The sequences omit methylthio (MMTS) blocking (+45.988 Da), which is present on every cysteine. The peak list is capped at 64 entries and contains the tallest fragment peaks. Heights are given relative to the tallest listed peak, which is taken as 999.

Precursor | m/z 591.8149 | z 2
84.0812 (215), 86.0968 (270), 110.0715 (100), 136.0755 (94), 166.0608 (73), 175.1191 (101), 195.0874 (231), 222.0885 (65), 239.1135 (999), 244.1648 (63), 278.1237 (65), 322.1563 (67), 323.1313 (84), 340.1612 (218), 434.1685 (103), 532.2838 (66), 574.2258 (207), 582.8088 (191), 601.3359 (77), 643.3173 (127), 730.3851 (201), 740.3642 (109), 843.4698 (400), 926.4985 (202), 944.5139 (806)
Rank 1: THTIELQGQR, 0.99
Modifications: none
Monoisotopic mass: 1181.6153 Da
Error: -0.0 ppm
Share of listed intensity explained: 71%
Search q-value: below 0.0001
From protein: U3 small nucleolar RNA-associated protein 12 (DIP2, Q12220)
Protein positions: 382-391
Matched peaks: 175.1191 -> y1 | 601.3359 -> y5 | 730.3851 -> y6 | 843.4698 -> y7 | 944.5139 -> y8 | 239.1135 -> b2 | 340.1612 -> b3 | 926.4985 -> y8-H2O | 532.2838 -> y9-H2O++ | 582.8088 -> parent-H2O++ | 86.0968 -> Imm-L/I | 110.0715 -> Imm-H

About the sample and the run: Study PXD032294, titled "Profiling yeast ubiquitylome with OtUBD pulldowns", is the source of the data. The sample material stems from Saccharomyces cerevisiae. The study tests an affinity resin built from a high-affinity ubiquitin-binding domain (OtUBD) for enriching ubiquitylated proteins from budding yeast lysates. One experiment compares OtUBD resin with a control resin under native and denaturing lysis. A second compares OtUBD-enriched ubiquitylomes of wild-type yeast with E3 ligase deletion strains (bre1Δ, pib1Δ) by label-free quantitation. Recorded for this sample: material: whole cell lysate, affinity pulldown eluate; medium: YPD; time: mid-exponential phase. The protein sample was treated with trypsin for digestion. The instrument was Q Exactive.